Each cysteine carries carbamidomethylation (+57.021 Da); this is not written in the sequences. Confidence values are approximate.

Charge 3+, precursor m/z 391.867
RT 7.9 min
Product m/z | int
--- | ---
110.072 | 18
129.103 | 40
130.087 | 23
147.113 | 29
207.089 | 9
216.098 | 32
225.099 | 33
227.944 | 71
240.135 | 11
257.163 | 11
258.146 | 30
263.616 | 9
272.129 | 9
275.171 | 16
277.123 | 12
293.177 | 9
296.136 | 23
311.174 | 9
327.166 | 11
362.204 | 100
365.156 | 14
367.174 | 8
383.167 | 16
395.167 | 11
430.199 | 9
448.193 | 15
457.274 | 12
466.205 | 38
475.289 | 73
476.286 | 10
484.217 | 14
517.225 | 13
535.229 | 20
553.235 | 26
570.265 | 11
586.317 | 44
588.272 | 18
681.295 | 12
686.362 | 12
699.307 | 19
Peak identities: [(147.113, "y1 +K"), (275.171, "y2 +Q"), (362.204, "y3 +S"), (475.289, "y4 +L"), (296.136, "b3 +ASH"), (383.167, "b4 +S"), (484.217, "b5 +T"), (699.307, "b7 +SQ"), (129.103, "y1-H2O"), (130.087, "y1-NH3"), (257.163, "y2-H2O"), (258.146, "y2-NH3"), (457.274, "y4-H2O"), (586.317, "y5-NH3"), (365.156, "b4-H2O"), (466.205, "b5-H2O"), (553.235, "b6-H2O"), (277.123, "b6-H2O^2"), (681.295, "b7-H2O"), (207.089, "internal SH-H2O"), (216.098, "internal SQ"), (225.099, "internal SH"), (110.072, "imm(H)")]
Peptide call: ASHSTSQLSQK - confident, 99%
Formula: C47H80N16O19 | Calculated mass: 1172.5786 Da | Measured neutral mass: 1172.579 Da | Residues whose order the peaks leave open: A1-H3, S6-Q7

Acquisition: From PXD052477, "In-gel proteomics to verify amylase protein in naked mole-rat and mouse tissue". The study's record names Mus musculus and Heterocephalus glaber. Digestion was done with trypsin. The instrument was Orbitrap Exploris 480, and the fragmentation method was HCD.